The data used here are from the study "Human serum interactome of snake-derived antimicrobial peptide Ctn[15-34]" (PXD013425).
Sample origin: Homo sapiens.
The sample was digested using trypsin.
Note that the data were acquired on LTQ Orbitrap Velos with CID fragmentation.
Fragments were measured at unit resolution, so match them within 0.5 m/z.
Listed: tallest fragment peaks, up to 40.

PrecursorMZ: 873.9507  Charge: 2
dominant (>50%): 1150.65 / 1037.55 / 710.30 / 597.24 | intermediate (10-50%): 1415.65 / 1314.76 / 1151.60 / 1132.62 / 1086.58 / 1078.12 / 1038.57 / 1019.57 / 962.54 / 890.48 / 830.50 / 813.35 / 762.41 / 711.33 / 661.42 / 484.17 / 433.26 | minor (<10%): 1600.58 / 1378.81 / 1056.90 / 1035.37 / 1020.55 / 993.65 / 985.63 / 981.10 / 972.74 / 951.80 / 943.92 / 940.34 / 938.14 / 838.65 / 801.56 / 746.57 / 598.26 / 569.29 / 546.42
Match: SN[-17.0265]ALDIIFQTDLTGQK, probability 70%
Neutral mass: 1745.887 Da
Ions assigned: 1037.55 (y9); 710.30 (b7); 597.24 (b6); 1150.65 (y10); 484.17 (b5); 1415.65 (b13); 1019.57 (y9-18); 890.48 (y8); 1038.57 (y9+i); 1086.58 (b10); 1132.62 (y10-18); 661.42 (y6); 1314.76 (b12); 762.41 (y7); 433.26 (y4); 1151.60 (y10+i); 711.33 (b7+i); 830.50 (y15^2); 569.29 (a6); 546.42 (y5); 985.63 (b9); 746.57 (y13^2); 598.26 (b6+i); 1378.81 (y12)